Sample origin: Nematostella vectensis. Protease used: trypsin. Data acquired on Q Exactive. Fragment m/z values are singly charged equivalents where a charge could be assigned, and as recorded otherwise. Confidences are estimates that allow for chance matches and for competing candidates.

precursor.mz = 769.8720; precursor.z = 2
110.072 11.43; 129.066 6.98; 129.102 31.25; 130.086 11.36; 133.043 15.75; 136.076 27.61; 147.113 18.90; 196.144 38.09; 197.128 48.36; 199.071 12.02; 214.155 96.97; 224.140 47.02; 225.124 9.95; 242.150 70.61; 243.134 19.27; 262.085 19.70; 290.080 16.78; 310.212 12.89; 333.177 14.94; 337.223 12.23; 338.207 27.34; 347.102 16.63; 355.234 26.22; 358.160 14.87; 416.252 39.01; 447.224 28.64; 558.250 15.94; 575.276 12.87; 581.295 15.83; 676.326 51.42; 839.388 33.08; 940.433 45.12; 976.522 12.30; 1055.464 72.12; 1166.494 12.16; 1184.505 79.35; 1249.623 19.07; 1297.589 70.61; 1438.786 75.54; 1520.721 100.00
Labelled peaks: 129.102: y1-H2O, 130.086: y1-NH3, 136.076: Imm-Y, 147.113: y1, 214.155: a2, 224.140: b2-H2O, 225.124: b2-NH3, 242.150: b2, 243.134: int. IE, 333.177: y3, 337.223: b3-H2O, 338.207: b3-NH3, 355.234: b3, 358.160: int. IED, 447.224: y4, 558.250: y5-NH3, 575.276: y5, 581.295: b5-H2O, 676.326: y6, 839.388: y7, 940.433: y8, 1055.464: y9, 1166.494: y10-H2O, 1184.505: y10, 1297.589: y11
Rank 1: QLIEDTYTQNGEK (0.99)
PTMs: none | Chemical formula: C65H103N17O26 | Bond coverage: 10 of 12 | From protein: Group XV phospholipase A2 (NEMVEDRAFT_v1g192479, A7SQQ2) | Neutral mass: 1537.729 Da